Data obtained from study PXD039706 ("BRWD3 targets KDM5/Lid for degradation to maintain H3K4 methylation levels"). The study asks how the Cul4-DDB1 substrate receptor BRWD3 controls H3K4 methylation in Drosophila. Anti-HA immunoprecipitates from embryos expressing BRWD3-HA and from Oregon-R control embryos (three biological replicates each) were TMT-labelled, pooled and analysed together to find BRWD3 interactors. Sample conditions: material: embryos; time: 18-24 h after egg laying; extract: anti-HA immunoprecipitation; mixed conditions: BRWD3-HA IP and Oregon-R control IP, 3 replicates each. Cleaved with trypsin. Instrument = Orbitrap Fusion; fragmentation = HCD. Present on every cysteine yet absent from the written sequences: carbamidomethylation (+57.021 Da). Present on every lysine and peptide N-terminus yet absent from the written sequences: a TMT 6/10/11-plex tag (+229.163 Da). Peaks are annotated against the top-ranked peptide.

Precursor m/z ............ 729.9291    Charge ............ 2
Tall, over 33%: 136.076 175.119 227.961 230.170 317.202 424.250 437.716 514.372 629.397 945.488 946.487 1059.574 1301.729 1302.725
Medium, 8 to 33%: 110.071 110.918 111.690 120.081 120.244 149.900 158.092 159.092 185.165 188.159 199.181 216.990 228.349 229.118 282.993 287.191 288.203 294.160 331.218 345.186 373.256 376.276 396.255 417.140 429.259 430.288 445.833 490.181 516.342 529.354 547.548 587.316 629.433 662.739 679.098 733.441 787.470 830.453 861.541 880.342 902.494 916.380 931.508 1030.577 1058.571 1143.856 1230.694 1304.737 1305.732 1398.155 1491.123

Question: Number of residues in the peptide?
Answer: It contains 10 residues.

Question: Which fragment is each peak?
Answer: 158.092: y1-NH3 | 159.092: W immonium | 175.119: y1 | 230.170: intact tag | 288.203: y2 | 317.202: b1 | 417.140: internal WDD | 430.288: b2 | 514.372: y4 | 529.354: b3 | 629.397: y5 | 830.453: b5 | 945.488: b6 | 1030.577: a7 | 1058.571: b7

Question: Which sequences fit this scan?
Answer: SIVWDDLLLR
P(correct): 99%

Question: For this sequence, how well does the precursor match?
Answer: The calculated m/z is 729.9295, so the error is -0.6 ppm.

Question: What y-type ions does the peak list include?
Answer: y1, y2, y4 and y5.